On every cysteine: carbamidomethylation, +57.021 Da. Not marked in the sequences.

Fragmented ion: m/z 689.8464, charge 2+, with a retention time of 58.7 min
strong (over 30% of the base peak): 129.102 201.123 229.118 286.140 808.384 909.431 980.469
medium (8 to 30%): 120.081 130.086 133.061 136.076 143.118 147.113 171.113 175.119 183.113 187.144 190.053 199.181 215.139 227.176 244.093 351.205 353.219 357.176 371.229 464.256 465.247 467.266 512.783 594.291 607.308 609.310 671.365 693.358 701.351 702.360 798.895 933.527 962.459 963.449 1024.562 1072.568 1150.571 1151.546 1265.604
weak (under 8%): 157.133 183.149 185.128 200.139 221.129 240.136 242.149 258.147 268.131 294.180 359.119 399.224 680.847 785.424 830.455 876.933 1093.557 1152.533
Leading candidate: LDGLATDVENGFK (confidence 0.99)
Molecular formula: C60H95N15O22
Error: +0.5 ppm
Share of listed intensity explained: 67%
Cleavages seen: 12 of 12
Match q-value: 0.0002
Neutral mass: 1377.678 Da
Residues whose order the peaks leave open: none
Assignments: imm. F (120.08); y1-H2O (129.10); y1-NH3 (130.09); int GL-CO (143.12); y1 (147.11); int LA-CO (157.13); int GL (171.11); int LA (185.13); a2 (201.12); b2 (229.12); int GLA (242.15); int EN (244.09); a3 (258.15); b3-H2O (268.13); b3 (286.14); y2 (294.18); y3 (351.21); int DGLA (357.18); a4 (371.23); b4 (399.22); y4 (465.25); y5 (594.29); p-H2O^2+ (680.85); y6 (693.36); y7 (808.38); y8 (909.43); y9-H2O (962.46); y9-NH3 (963.45); y9 (980.47); y10 (1093.56); y11 (1150.57); y12 (1265.60)

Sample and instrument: The digesting enzyme was trypsin. Note that fragmentation was by HCD.